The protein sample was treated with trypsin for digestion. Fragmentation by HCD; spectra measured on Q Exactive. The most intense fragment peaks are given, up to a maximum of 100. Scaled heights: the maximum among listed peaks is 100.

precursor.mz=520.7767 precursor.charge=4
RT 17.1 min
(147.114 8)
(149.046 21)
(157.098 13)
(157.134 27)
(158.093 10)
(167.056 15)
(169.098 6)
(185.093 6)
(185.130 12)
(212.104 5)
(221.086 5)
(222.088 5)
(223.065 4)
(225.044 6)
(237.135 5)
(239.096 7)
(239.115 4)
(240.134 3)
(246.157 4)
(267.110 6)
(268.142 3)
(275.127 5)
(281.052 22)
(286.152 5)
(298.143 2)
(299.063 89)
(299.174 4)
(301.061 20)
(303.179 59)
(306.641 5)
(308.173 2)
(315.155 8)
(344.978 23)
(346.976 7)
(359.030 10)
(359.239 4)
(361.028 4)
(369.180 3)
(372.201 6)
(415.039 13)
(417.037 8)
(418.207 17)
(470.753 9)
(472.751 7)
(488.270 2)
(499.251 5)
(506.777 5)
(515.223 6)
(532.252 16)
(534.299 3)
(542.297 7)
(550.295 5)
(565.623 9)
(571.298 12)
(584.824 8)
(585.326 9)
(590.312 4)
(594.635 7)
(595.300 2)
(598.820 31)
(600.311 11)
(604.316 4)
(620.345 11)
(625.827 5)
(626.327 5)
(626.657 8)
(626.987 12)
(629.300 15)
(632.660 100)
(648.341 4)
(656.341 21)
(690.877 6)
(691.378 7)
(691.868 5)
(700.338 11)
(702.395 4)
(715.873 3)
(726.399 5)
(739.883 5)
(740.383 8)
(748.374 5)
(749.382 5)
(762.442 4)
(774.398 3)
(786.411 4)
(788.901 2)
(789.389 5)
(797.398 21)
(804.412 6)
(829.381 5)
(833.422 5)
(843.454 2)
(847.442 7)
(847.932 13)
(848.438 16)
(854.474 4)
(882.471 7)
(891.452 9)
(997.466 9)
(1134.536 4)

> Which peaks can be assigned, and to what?
246.157 y2
303.179 y3
418.207 y4
532.252 y5
629.300 y6
315.155 y6++
700.338 y7
829.381 y8
997.466 y10
1134.536 y11
571.298 y16+++
600.311 y17+++
632.660 y18+++
656.341 y19+++
185.130 b2
690.877 b13++
726.399 b14++
158.093 y1-NH3
286.152 y3-NH3
515.223 y5-NH3
306.641 y6-NH3++
847.442 y16-H2O++
847.932 y16-NH3++
891.452 y17-NH3++
157.134 a2
298.143 int(PAE)
369.180 int(PAEA)
691.378 b13++ isotope
848.438 y16-NH3++ isotope

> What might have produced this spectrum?
LAPSPARPRHPAEAPNN[Deamidated]GAR
How sure: very strong, 99%

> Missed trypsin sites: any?
The peptide has 1, after R9.